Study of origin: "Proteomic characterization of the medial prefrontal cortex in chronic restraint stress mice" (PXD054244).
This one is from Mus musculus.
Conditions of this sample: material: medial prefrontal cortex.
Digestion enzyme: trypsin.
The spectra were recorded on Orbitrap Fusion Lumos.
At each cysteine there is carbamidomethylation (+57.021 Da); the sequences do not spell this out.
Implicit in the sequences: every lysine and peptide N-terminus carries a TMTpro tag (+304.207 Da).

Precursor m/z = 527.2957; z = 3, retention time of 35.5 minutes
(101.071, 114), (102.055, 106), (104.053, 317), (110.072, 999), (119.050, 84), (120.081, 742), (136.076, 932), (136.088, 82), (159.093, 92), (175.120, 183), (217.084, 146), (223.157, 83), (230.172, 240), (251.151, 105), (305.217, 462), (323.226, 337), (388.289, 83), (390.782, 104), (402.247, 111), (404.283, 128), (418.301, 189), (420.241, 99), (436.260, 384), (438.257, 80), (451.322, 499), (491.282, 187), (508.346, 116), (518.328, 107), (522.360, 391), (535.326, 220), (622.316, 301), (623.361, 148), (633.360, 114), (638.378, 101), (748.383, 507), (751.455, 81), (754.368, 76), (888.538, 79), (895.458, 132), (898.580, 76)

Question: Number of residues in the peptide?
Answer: The peptide is 8 residues long.

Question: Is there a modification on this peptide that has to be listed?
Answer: No, there is none to report.

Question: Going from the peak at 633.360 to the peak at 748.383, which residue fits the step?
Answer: Spacing 115.023 -> aspartate (D), residue mass 115.027.

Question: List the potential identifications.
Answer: {"VNDDFYAK": 0.99}

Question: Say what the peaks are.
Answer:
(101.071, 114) ?, (102.055, 106) ?, (104.053, 317) ?, (110.072, 999) ?, (119.050, 84) ?, (120.081, 742) imm(F), (136.076, 932) imm(Y), (136.088, 82) ?, (159.093, 92) ?, (175.120, 183) ?, (217.084, 146) ?, (223.157, 83) ?, (230.172, 240) ?, (251.151, 105) ?, (305.217, 462) tag ion, (323.226, 337) ?, (388.289, 83) ?, (390.782, 104) ?, (402.247, 111) ?, (404.283, 128) b1, (418.301, 189) ?, (420.241, 99) ?, (436.260, 384) ?, (438.257, 80) ?, (451.322, 499) y1, (491.282, 187) ?, (508.346, 116) ?, (518.328, 107) b2, (522.360, 391) y2, (535.326, 220) ?, (622.316, 301) ?, (623.361, 148) ?, (633.360, 114) b3, (638.378, 101) ?, (748.383, 507) b4, (751.455, 81) ?, (754.368, 76) ?, (888.538, 79) ?, (895.458, 132) b5, (898.580, 76) ?

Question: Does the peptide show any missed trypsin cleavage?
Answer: Count: 0.

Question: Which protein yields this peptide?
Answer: Protein shisa-9 (Shisa9, Q9CZN4), residues 302 to 309.